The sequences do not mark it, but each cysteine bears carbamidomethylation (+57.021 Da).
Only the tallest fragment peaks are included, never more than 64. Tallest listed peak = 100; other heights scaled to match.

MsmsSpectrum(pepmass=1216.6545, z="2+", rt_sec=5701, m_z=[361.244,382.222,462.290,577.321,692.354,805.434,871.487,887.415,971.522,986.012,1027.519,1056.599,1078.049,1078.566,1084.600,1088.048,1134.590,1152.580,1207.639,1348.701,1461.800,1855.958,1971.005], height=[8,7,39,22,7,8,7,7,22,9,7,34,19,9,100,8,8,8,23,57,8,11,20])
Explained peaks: y3+ 361.24, b4+ 382.22, y4+ 462.29, y5+ 577.32, y6+ 692.35, y7+ 805.43, b9+ 971.52, b18++ 986.01, b19-H2O++ 1027.52, b20-H2O++ 1078.05, b10+ 1084.60, y10-H2O+ 1134.59, y10+ 1152.58, prec-H2O++ 1207.64, y12+ 1348.70, y13+ 1461.80, b17+ 1855.96, b18+ 1971.01
Top candidate: RGPAPQNLHIPVAEFLDDTTIK [90%]
Elemental formula: C109H174N30O33 | Precursor error: +3.5 ppm | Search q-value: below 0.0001 | Source protein: Ubiquinol-cytochrome c reductase iron-sulfur subunit (petA, P05417) | Taxon: Paracoccus denitrificans | Observed mass: 2431.294 Da | Residues the ladder does not order: R1-A4, P5-H9, P11-V12, A13-F15, T20-K22

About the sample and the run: The specimen is from Paracoccus denitrificans PD1222. Conditions of this sample: strain: PD1222; material: cells; time: mid-exponential phase; extract: SDS lysate, tryptic peptides (SP3). Cleaved with trypsin. For these measurements the instrument was Q Exactive.